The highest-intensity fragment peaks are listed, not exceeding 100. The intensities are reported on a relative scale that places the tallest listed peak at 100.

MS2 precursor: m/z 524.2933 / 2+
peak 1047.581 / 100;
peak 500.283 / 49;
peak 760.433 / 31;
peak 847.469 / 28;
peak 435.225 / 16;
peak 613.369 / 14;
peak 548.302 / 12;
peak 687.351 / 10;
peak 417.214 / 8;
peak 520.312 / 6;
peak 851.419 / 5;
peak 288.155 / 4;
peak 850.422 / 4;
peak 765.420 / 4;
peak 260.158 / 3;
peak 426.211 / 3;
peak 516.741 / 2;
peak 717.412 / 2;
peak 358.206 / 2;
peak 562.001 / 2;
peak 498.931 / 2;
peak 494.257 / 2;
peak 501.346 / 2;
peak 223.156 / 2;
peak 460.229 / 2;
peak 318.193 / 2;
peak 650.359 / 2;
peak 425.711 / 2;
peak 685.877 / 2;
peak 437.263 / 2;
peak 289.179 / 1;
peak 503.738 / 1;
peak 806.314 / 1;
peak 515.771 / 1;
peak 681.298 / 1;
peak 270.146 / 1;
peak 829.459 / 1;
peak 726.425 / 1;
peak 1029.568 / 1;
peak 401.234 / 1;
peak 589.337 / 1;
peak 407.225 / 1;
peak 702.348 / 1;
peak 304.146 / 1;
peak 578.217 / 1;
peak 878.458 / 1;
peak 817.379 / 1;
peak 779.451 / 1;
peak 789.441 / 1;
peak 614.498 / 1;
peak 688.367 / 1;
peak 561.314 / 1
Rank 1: K(lac)SFIPVER (prob. 0.75) or none of these (prob. 0.25)
Peak annotations:
260.16,a2+
270.15,b2-H2O+
288.16,b2+
407.23,a3+
417.21,b3-H2O+
435.23,b3+
500.28,y4+
520.31,a4+
548.30,b4+
613.37,y5+
726.43,b6-H2O+
760.43,y6+
829.46,y7-H2O+
847.47,y7+
1047.58,prec+

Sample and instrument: Derived from Mus musculus. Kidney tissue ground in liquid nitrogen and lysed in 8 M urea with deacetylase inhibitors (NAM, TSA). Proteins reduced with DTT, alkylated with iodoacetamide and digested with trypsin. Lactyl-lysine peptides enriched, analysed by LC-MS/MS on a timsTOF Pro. Sample details: material: kidney. The digest was prepared with trypsin. Spectrometer: timsTOF Pro. Multiply charged fragments may be listed at their singly charged m/z, since the data were charge-deconvoluted.